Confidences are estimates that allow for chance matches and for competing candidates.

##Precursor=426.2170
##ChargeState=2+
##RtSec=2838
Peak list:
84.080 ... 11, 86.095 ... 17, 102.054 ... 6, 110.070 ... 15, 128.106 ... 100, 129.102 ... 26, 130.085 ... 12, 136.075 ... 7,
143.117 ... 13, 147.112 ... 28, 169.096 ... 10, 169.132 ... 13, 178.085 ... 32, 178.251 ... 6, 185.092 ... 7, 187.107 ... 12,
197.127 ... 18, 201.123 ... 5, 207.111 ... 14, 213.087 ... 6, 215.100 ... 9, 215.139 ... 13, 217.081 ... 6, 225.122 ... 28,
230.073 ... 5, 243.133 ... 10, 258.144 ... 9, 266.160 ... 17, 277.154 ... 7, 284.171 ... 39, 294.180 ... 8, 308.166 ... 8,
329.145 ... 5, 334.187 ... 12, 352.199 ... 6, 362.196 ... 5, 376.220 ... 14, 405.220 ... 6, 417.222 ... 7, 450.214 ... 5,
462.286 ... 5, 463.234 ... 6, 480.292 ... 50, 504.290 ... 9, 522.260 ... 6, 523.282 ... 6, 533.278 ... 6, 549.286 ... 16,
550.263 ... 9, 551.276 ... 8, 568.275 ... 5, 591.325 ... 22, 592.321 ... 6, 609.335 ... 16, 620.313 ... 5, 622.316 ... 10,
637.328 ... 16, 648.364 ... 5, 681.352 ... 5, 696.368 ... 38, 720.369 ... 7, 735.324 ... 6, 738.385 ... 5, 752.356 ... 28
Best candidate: VDNFTQK [almost certain]
Monoisotopic mass: 850.4185 Da | Share of listed intensity explained: 21% | Precursor neutral mass: 850.419 Da
Interpreted peaks:
| m/z | ion |
|---|---|
| 752.356 | y6 |
| 147.112 | y1 |
| 129.102 | y1-H2O |
| 637.328 | y5 |
| 376.220 | y3 |
| 187.107 | a2 |
| 130.085 | y1-NH3 |
| 84.080 | imm K-NH3 |
| 258.144 | y2-NH3 |
| 215.100 | b2 |
| 523.282 | y4 |
| 735.324 | y6-NH3 |
| 620.313 | y5-NH3 |
| 329.145 | b3 |

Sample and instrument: Sample details: organism: Saccharomyces cerevisiae. The digestion used trypsin. These are HCD spectra.